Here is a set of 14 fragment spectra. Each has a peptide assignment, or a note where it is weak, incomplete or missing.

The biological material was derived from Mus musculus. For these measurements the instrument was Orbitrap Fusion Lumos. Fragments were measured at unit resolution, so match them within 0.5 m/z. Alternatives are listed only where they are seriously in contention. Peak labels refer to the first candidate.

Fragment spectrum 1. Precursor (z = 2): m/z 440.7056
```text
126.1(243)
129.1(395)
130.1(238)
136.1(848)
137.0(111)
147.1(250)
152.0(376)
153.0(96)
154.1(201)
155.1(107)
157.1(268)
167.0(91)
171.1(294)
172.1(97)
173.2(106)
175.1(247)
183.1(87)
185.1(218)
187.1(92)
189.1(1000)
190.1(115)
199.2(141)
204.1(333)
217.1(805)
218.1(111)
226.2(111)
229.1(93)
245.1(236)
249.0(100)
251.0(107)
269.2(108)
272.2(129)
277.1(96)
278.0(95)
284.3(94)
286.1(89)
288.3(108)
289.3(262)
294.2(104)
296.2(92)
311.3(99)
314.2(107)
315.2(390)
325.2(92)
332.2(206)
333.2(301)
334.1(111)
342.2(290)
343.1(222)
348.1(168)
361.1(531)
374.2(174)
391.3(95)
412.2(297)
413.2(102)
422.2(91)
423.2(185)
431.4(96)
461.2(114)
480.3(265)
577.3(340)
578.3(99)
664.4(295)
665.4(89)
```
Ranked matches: unidentified

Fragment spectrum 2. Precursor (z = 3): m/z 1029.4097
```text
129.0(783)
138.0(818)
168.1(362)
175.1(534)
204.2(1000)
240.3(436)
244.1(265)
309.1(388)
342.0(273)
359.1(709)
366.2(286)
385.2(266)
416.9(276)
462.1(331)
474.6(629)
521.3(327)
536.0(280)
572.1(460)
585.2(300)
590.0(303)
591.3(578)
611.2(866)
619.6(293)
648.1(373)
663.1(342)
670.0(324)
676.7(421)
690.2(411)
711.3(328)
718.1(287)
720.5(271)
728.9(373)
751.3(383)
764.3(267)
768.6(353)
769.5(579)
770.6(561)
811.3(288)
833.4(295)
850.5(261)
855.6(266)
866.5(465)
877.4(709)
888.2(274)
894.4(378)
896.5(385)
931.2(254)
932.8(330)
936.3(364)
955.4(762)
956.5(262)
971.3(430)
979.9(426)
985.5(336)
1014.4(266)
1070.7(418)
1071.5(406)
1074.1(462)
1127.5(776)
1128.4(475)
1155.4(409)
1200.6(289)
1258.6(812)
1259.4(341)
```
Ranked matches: no peptide assigned

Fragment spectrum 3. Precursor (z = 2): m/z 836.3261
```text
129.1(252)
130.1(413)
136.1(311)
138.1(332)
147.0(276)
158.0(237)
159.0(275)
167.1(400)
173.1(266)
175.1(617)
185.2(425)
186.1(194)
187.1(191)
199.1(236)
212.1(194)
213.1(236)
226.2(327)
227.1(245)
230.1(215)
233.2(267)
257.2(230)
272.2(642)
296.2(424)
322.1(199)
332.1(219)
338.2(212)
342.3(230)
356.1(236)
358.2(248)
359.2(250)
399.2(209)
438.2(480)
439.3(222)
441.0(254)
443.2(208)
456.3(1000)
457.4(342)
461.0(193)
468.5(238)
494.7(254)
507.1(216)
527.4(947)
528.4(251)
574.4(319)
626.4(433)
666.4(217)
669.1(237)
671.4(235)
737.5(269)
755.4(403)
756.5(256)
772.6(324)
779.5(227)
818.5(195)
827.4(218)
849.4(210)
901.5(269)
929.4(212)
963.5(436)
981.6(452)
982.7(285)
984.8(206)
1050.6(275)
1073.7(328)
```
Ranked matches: unknown

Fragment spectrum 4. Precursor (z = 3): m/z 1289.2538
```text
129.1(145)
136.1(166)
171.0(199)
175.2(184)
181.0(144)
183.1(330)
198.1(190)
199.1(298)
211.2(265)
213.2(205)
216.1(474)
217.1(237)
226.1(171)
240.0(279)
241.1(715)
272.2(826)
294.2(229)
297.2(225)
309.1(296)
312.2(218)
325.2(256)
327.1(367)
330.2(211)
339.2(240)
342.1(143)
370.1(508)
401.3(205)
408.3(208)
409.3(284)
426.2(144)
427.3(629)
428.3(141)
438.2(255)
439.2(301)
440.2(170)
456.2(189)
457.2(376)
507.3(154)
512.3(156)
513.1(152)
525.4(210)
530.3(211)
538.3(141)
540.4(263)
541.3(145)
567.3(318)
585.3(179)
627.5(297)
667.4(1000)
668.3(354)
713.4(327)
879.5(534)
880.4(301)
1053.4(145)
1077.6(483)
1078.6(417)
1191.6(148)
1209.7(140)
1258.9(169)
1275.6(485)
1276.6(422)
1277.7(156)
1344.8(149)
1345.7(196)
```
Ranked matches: unidentified

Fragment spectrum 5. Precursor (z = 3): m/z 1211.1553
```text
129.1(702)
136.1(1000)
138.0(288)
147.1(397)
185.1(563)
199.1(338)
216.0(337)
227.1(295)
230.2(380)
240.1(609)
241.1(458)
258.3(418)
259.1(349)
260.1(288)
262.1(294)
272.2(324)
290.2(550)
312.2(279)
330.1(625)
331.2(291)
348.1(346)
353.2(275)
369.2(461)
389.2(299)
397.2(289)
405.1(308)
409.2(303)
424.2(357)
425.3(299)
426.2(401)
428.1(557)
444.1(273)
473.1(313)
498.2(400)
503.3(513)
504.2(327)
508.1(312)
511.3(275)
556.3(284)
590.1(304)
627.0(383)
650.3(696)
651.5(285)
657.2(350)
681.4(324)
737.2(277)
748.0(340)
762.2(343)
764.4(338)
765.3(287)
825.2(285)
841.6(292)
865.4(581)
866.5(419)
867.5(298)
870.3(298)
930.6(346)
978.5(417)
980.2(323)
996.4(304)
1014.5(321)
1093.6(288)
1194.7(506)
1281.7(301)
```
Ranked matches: no peptide assigned

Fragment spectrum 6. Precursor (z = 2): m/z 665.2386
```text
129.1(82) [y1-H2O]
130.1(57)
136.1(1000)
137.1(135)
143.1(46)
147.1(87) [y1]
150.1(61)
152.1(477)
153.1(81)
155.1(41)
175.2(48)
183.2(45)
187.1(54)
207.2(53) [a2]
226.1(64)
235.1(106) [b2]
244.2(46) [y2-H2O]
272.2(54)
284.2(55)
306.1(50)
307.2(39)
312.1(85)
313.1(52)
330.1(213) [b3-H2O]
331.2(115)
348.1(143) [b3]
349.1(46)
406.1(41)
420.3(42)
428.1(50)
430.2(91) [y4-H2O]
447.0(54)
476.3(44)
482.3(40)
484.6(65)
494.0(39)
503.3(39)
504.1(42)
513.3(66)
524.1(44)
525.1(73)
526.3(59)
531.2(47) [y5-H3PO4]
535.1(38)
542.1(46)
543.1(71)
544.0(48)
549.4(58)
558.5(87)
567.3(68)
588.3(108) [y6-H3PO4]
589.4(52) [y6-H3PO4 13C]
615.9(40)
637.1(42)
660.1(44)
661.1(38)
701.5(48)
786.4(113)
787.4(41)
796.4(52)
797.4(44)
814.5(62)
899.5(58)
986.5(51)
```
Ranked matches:
#1 M(+15.99)SIS(+79.97)EGT(+79.97)VSDK	60%
#2 M(+15.99)SIS(+79.97)EGTVS(+79.97)DK	25%
#3 M(+15.99)S(+79.97)ISEGT(+79.97)VSDK	5%
Positional isomers that this scan does not fully resolve.

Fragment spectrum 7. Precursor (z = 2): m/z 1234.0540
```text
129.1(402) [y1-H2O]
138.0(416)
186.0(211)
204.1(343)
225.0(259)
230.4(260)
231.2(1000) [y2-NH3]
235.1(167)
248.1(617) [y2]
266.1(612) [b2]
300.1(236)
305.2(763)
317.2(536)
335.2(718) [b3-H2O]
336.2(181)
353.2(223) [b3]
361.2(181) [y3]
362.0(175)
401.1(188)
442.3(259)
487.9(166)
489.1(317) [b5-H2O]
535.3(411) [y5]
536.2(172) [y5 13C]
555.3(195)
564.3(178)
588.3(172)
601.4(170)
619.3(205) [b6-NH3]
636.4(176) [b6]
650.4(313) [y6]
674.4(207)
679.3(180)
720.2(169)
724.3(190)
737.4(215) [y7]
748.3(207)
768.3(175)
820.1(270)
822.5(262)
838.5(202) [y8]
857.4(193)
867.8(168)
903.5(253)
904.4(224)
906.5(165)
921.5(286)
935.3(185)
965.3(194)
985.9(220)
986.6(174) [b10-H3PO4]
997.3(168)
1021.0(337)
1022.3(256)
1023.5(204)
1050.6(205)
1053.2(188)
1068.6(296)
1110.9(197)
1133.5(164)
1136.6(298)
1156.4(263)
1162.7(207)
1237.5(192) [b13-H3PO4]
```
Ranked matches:
#1 KHSPGEIT(+79.97)GPGGHFM(+15.99)TSDSSLTK	85%
#2 KHS(+79.97)PGEITGPGGHFM(+15.99)TSDSSLTK	10%
Positional isomers that this scan does not fully resolve.

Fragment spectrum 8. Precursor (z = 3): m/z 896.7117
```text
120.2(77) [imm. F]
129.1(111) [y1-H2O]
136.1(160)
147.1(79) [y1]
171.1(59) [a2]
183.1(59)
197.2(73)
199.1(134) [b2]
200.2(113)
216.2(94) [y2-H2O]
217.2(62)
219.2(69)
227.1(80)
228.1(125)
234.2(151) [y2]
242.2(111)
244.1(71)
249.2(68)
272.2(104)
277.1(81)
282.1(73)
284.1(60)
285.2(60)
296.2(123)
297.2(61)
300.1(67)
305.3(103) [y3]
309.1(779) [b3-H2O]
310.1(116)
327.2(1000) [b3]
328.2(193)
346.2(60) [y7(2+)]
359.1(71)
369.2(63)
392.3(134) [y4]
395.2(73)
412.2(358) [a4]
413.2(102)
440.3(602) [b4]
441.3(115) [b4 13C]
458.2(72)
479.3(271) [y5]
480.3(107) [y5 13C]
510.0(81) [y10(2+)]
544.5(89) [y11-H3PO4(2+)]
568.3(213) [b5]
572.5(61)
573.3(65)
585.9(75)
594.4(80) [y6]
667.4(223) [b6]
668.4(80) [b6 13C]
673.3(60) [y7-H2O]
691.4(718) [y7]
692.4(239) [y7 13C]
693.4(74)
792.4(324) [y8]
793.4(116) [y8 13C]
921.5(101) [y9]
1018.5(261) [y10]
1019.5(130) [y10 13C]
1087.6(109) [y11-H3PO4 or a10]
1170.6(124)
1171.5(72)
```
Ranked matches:
#1 (-17.03)-QSQIQVFEDGADTTS(+79.97)PETPDSSASK	85%
#2 (-17.03)-QSQIQVFEDGADT(+79.97)TSPETPDSSASK	5%
#3 (-17.03)-QSQIQVFEDGADTT(+79.97)SPETPDSSASK	5%
Positional isomers that this scan does not fully resolve.

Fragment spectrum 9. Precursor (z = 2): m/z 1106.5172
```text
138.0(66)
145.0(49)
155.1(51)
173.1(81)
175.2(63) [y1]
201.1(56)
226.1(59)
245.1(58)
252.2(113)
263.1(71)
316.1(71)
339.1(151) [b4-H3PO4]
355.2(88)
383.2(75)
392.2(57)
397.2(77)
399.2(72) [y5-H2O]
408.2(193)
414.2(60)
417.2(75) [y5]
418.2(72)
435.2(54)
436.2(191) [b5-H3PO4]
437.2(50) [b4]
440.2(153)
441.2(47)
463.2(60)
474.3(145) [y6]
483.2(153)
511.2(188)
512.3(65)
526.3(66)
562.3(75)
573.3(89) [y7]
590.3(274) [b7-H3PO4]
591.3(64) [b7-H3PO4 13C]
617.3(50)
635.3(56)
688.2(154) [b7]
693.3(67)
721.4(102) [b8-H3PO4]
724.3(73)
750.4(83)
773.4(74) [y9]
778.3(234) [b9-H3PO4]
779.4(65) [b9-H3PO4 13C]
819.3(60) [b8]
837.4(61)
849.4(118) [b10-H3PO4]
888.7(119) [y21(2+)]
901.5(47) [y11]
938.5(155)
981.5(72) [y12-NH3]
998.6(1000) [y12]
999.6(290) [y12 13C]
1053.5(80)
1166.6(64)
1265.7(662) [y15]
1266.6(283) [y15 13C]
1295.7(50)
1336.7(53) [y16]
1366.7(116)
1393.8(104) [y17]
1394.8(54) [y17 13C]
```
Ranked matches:
#1 (-17.03)-QSGT(+79.97)PPGMGAPGIPGASIVGGAGGR	85%
#2 (-17.03)-QS(+79.97)GTPPGMGAPGIPGASIVGGAGGR	15%
Positional isomers that this scan does not fully resolve.

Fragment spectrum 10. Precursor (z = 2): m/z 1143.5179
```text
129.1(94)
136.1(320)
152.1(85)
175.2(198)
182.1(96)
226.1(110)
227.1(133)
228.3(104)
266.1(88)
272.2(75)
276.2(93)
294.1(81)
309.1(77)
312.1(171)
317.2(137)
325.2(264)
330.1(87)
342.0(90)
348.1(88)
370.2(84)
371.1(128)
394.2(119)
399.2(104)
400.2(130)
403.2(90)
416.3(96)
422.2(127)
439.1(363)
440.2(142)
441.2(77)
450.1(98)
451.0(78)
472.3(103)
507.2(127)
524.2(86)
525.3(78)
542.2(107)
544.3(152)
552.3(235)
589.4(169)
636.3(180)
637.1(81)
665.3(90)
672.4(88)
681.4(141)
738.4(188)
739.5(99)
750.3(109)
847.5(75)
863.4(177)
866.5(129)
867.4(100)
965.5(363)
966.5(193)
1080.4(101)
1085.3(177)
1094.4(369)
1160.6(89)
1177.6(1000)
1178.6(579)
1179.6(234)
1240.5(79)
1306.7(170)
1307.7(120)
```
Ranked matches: unknown

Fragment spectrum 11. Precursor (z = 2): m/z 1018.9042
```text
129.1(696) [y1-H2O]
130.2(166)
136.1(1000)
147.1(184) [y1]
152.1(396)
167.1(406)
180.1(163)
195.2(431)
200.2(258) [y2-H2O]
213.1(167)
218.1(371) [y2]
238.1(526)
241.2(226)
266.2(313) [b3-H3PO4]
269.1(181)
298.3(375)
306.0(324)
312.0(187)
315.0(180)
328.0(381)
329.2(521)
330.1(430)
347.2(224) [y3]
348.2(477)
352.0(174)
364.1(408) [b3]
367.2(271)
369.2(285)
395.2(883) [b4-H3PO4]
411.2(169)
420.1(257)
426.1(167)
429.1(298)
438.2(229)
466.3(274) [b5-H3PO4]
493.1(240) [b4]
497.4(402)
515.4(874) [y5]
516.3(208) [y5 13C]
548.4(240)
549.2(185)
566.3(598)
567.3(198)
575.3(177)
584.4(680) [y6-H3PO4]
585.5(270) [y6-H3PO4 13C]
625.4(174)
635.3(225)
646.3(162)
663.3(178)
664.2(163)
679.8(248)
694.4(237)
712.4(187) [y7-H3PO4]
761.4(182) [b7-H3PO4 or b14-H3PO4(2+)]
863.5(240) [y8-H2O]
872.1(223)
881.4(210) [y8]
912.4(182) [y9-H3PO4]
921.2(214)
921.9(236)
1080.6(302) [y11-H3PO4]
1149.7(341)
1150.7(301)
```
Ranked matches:
#1 (+42.01)-S(+79.97)PGEAKS(+79.97)PAEAKS(+79.97)PAEAK	99%

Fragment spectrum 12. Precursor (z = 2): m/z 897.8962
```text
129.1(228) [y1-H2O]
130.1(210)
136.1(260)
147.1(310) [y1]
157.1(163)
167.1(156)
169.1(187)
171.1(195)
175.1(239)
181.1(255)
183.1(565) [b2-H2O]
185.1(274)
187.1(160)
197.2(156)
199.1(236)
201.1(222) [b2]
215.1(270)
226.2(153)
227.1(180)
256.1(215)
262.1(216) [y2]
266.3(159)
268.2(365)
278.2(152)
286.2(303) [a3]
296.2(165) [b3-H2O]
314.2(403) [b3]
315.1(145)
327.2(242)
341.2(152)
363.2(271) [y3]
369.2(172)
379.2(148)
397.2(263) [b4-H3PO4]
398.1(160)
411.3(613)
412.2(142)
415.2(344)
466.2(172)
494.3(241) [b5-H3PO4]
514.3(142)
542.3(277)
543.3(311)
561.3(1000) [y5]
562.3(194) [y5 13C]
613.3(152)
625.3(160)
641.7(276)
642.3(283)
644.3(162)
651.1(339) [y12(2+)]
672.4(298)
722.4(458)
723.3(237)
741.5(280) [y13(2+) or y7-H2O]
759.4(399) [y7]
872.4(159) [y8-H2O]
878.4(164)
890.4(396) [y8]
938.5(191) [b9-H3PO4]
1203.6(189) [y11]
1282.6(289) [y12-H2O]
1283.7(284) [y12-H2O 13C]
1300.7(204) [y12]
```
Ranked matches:
#1 (+42.01)-SALT(+79.97)PPTDMPTPTTDK	60%
#2 (+42.01)-SALTPPT(+79.97)DMPTPTTDK	40%
Positional isomers that this scan does not fully resolve.

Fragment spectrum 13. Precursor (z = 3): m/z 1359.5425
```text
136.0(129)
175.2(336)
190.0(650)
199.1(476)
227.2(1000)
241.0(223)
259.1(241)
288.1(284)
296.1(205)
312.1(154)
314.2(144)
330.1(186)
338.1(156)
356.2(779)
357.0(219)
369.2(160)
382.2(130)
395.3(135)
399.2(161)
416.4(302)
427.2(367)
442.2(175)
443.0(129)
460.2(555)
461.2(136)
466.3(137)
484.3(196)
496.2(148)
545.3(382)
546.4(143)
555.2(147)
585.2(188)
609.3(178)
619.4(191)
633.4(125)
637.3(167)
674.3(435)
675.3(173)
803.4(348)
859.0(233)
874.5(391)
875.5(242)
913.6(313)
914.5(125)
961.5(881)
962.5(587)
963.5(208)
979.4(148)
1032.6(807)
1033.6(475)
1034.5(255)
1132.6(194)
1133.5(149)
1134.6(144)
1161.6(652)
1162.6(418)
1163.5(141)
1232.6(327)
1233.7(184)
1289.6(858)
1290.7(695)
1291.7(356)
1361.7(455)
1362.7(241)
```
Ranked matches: no reliable match

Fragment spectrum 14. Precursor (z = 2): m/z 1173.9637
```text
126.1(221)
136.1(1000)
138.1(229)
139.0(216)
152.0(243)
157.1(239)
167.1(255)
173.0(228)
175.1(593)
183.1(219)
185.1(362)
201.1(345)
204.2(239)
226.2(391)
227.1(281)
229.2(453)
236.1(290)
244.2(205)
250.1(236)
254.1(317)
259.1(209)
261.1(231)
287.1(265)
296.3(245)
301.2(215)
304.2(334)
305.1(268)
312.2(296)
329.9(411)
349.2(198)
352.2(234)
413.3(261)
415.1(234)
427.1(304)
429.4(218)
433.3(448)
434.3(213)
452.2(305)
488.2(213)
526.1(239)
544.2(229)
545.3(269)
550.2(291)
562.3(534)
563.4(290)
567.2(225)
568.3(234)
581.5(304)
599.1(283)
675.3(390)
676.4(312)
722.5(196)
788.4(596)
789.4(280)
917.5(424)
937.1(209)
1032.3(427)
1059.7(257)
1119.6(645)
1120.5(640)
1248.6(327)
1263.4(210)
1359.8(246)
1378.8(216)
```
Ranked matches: unknown